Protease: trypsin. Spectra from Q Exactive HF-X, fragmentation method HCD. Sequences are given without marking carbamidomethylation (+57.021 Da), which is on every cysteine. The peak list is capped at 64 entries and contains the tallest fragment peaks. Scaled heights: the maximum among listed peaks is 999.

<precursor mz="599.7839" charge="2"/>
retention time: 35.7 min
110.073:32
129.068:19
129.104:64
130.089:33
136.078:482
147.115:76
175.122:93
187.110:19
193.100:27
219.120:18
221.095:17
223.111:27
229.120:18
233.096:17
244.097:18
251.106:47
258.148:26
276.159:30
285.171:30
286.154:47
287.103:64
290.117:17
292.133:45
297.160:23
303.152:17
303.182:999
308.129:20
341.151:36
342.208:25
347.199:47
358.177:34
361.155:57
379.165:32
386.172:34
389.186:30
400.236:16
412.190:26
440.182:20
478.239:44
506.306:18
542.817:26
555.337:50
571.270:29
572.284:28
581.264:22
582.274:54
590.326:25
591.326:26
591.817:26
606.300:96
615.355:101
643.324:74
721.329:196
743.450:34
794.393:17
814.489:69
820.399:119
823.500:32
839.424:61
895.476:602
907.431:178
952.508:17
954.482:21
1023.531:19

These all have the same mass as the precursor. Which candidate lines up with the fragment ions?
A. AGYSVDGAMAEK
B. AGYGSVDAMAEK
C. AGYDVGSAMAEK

A - AGYSVDGAMAEK.

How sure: almost certain, 99%
Peak identities:
147.115  y1
276.159  y2
347.199  y3
606.300  y6
820.399  y8
907.431  y9
129.068  b2
292.133  b3
379.165  b4
478.239  b5
721.329  b8
129.104  y1-H2O
130.089  y1-NH3
258.148  y2-H2O
361.155  b4-H2O
244.097  internal DGA
290.117  internal GYS-H2O
308.129  internal GYS
136.078  imm(Y)